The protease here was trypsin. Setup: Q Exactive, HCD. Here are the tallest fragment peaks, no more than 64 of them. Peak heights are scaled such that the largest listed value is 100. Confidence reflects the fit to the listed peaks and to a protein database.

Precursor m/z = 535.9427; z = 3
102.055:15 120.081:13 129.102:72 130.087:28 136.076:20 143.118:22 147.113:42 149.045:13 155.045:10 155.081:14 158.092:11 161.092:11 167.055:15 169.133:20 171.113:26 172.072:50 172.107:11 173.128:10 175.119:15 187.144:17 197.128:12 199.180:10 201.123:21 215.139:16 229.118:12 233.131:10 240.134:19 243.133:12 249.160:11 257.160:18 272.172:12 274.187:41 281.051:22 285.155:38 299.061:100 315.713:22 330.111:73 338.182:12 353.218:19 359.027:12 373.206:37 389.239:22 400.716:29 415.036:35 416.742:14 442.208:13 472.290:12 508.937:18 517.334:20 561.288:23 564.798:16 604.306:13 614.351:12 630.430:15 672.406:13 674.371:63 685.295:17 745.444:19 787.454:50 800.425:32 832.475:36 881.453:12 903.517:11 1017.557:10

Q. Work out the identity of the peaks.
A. y1 147.113, y3 389.239, y4 517.334, y5++ 315.713, y6 745.444, y7 832.475, y7++ 416.742, y8 903.517, y9 1017.557, y1-H2O 129.102, y1-NH3 130.087, y10-H2O++ 564.798, b3-NH3 330.111, b4-H2O 442.208, b6-H2O 685.295, a2 172.107, immonium E 102.055

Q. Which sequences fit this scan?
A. QAM(+15.99)LENASDIKLEK
Match confidence: high

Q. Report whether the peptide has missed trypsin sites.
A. Yes, 1: after K11.

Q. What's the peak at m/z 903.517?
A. For m/z 903.517, the assignment is y8: the last 8 residues (ASDIKLEK), charge 1+.

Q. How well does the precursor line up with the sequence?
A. The computed m/z is 535.9433; the error is therefore -1.1 ppm.